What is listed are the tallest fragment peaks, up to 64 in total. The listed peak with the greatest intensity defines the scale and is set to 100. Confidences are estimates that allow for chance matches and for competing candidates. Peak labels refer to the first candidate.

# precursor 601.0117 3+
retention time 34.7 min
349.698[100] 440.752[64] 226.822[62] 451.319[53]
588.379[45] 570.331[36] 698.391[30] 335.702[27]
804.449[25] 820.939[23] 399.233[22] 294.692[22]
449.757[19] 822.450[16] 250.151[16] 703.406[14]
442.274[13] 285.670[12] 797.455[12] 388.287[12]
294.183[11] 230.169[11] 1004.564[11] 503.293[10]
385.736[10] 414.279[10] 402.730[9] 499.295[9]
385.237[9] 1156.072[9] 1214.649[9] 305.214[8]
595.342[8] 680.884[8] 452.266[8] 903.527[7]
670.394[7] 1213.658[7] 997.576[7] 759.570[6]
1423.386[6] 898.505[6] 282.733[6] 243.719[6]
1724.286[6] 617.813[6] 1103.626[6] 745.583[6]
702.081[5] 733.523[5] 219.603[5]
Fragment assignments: y1 +K(+304.21) 451.319 | y2 +H 588.379 | y2²⁺ 294.692 | y3 +D 703.406 | y4 +T 804.449 | y4²⁺ 402.730 | y5 +V 903.527 | y5²⁺ 452.266 | y6 +T 1004.564 | y7 +V 1103.626 | b1 +(+304.21)-H 442.274 | b2 +G 499.295 | b2²⁺ 250.151 | b3 +A 570.331 | b3²⁺ 285.670 | b4 +Q 698.391 | b4²⁺ 349.698 | b5 +V 797.455 | b5²⁺ 399.233 | b6 +T 898.505 | b6²⁺ 449.757 | b7 +V 997.576 | b9 +TD 1213.658 | b6-H2O²⁺ 440.752 | a1 414.279 | a4 670.394 | p-NH3³⁺ 595.342 | intact tag 305.214
Proposed peptide: (+304.21)-HGAQVTVTDHK(+304.21)
Est. probability: 0.99
Other contenders: -
Molecular formula: C66[13C]14H131N19[15N]4O23; Calculated mass: 1800.0139 Da; Bond coverage: 10 of 10; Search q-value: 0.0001; From protein: UDP-N-acetylmuramoylalanine--D-glutamate ligase (murD, Q6MIF8); Residues: 32-42; Protein's organism: Bdellovibrio bacteriovorus; Neutral mass: 1800.013 Da

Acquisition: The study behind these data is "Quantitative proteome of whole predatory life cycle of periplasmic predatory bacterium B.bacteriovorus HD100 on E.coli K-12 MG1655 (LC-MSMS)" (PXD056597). The sample comes from Bdellovibrio bacteriovorus HD100. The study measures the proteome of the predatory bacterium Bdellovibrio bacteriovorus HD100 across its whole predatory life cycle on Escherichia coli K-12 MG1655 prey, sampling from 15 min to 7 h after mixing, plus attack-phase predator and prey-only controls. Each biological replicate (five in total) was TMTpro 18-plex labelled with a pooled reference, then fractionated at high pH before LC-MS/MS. The sample: strain: HD100 and K-12 MG1655; material: cell pellet; genotype: wild type; medium: Ca/HEPES buffer. enzyme=trypsin. The experiment used Orbitrap Fusion Lumos as its mass spectrometer.